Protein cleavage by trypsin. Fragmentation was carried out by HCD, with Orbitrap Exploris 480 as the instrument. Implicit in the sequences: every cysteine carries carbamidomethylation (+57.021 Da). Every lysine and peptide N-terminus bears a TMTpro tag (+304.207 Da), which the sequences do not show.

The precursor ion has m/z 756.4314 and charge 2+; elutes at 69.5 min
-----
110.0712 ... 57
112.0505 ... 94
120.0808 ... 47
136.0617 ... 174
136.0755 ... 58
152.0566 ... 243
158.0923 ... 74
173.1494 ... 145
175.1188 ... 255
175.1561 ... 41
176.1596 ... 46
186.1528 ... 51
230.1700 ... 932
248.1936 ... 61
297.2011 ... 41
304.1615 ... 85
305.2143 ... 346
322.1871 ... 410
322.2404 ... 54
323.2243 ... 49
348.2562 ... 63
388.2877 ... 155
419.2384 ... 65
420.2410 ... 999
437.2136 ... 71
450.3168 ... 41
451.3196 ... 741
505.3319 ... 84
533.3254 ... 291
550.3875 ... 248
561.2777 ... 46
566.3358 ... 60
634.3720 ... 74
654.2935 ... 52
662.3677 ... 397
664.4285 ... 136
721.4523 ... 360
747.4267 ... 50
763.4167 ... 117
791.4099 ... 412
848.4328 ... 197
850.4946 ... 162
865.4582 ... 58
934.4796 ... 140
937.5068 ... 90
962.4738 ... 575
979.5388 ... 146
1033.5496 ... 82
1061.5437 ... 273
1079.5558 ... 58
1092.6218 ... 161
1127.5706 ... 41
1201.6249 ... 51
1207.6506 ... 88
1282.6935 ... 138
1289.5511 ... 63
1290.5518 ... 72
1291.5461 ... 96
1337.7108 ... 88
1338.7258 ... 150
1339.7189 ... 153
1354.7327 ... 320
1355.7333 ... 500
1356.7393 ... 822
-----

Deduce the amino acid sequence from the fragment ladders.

The precursor appears at m/z 756.4314 with charge 2+; its neutral mass is 1510.848 Da.

Reading from the C-terminal end, the y series starts at water plus a proton (19.018):
y1 451.3196: +432.3018 = K(+304.21)
y2 550.3875: +99.0679 = V
y3 664.4285: +114.0410 = N
y4 721.4523: +57.0238 = G
y5 850.4946: +129.0423 = E
y6 979.5388: +129.0442 = E
y7 1092.6218: +113.0830 = L/I
MH+ - last y ion: 419.23 = D with the terminal +304.21

b series, read from the N-terminus, beginning at a proton (1.007):
b1 420.2410: +419.2337 = D with the terminal +304.21
b2 533.3254: +113.0844 = L/I
b3 662.3677: +129.0423 = E
b4 791.4099: +129.0422 = E
b5 848.4328: +57.0229 = G
b6 962.4738: +114.0410 = N
b7 1061.5437: +99.0699 = V
From the last b ion to the whole peptide (MH+, less water): 432.30 = K(+304.21)

Spectrum assigned to DIEEGNVK (calc. 1510.849 Da). The ladders do not distinguish L from I.

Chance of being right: 0.99
Matched peaks: 305.2143 is whole tag, 420.2410 is b1, 451.3196 is y1, 505.3319 is a2, 533.3254 is b2, 550.3875 is y2, 634.3720 is a3, 662.3677 is b3, 664.4285 is y3, 721.4523 is y4, 747.4267 is prec-H2O²⁺, 763.4167 is a4, 791.4099 is b4, 848.4328 is b5, 850.4946 is y5, 934.4796 is a6, 962.4738 is b6, 979.5388 is y6, 1033.5496 is a7, 1061.5437 is b7, 1092.6218 is y7